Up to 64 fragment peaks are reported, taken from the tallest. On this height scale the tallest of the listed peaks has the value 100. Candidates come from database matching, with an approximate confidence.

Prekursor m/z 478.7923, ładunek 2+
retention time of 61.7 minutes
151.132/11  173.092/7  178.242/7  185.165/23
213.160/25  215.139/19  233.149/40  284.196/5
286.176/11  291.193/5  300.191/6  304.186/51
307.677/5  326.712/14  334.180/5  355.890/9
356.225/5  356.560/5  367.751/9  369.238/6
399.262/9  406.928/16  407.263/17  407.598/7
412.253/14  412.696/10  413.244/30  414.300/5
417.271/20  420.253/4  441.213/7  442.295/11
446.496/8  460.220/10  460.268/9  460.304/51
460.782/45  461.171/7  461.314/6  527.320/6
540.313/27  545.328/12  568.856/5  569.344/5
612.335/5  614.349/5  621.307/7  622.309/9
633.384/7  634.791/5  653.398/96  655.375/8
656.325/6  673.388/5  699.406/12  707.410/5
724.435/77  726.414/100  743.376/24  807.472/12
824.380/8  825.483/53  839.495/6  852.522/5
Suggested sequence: VLAQQIATL, probability 0.99
Modified residues: none | Molecular formula: C43H77N11O13 | Monoisotopic mass: 955.5702 Da | Error: -0.2 ppm
Peaks accounted for: 233.15 -> y2 +TL, 304.19 -> y3 +A, 417.27 -> y4 +I, 545.33 -> y5 +Q, 673.39 -> y6 +Q, 213.16 -> b2 +VL, 284.20 -> b3 +A, 412.25 -> b4 +Q, 540.31 -> b5 +Q, 653.40 -> b6 +I, 724.44 -> b7 +A, 825.48 -> b8 +T, 215.14 -> y2-H2O, 286.18 -> y3-H2O, 399.26 -> y4-H2O, 527.32 -> y5-H2O, 655.38 -> y6-H2O, 726.41 -> y7-H2O, 839.50 -> y8-H2O, 707.41 -> b7-NH3, 807.47 -> b8-H2O, 185.17 -> a2, 173.09 -> internal AT

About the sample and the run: Biological source: Homo sapiens. Experimental condition: material: CD34-enriched hematopoietic progenitor cells from mobilized blood; clinical group: benign (no hematological malignancy); extract: HLA class I peptides (W6/32 immunoaffinity); method: nano-LC-MS/MS, Orbitrap Fusion Lumos, CID, positive. Enzyme: none (no digestion step). Fragmentation by CID.